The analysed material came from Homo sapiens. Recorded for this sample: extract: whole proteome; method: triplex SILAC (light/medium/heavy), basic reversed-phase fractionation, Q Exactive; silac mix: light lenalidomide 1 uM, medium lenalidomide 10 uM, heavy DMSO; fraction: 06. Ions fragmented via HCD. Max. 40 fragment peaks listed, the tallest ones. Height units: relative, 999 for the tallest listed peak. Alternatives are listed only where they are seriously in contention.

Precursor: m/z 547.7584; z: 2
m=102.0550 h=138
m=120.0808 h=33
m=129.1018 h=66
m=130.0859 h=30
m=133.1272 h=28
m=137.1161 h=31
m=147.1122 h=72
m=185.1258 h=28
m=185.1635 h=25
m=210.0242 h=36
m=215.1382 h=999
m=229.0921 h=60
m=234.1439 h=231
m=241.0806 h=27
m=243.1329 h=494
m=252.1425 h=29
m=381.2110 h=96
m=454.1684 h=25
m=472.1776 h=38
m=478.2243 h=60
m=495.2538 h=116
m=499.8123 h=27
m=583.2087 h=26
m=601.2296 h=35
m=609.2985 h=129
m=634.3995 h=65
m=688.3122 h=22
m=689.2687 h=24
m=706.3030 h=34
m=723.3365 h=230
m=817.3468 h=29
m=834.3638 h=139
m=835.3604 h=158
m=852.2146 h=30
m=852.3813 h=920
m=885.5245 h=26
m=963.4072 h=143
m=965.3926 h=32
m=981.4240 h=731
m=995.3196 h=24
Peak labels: y1 +K at 147.1122 | y2 +S at 234.1439 | y3 +F at 381.2110 | y4 +N at 495.2538 | y5 +N at 609.2985 | y6 +N at 723.3365 | y7 +E at 852.3813 | y8 +E at 981.4240 | b2 +IE at 243.1329 | y1-18 at 129.1018 | y1-17 at 130.0859 | y4-17 at 478.2243 | y7-18 at 834.3638 | y7-17 at 835.3604 | y8-18 at 963.4072 | a2 at 215.1382 | internal NN at 229.0921 | internal ENNN at 472.1776 | immonium E at 102.0550 | immonium F at 120.0808
ID: IEENNNFSK (0.80); LEENNNFSK (0.20)
I/L variants: identical fragment masses.